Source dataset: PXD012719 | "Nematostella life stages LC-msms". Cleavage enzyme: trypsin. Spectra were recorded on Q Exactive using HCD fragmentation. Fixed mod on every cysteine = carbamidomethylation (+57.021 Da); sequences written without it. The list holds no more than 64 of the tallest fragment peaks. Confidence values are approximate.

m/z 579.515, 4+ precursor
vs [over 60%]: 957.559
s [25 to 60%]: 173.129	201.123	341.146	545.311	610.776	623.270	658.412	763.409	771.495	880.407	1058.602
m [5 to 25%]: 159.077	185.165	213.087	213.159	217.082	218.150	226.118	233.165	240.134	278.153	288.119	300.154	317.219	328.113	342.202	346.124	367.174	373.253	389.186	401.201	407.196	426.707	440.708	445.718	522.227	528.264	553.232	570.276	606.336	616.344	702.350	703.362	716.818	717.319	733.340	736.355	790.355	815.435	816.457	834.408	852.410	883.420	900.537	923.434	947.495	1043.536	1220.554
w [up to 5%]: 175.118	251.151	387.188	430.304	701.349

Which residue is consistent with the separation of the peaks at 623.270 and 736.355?
Difference 113.085, in line with leucine or isoleucine (L/I) (residue mass 113.084).

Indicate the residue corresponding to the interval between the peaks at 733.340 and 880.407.
The residue matching the gap of 147.067 is phenylalanine (F), residue mass 147.068.

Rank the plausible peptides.
FREHYFPQDPDFITDEMK
Certainty: secure
Could also be: n/a

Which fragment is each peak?
278.153: y2, 328.113: internal DPD, 341.146: internal PQD, 346.124: internal TDE, 367.174: b5++, 389.186: y3-H2O, 407.196: y3, 440.708: b6++, 522.227: y4, 570.276: b4, 610.776: b9++, 623.270: y5, 716.818: b11++, 717.319: b11++ iso1, 733.340: b5, 736.355: y6, 790.355: b12++, 852.410: a6, 880.407: b6, 883.420: y7, 1220.554: b9

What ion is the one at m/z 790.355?
The ion b12++ gives the peak at m/z 790.355; it corresponds to the first 12 residues (FREHYFPQDPDF), charge 2+.

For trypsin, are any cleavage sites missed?
Missed sites: 1, after R2.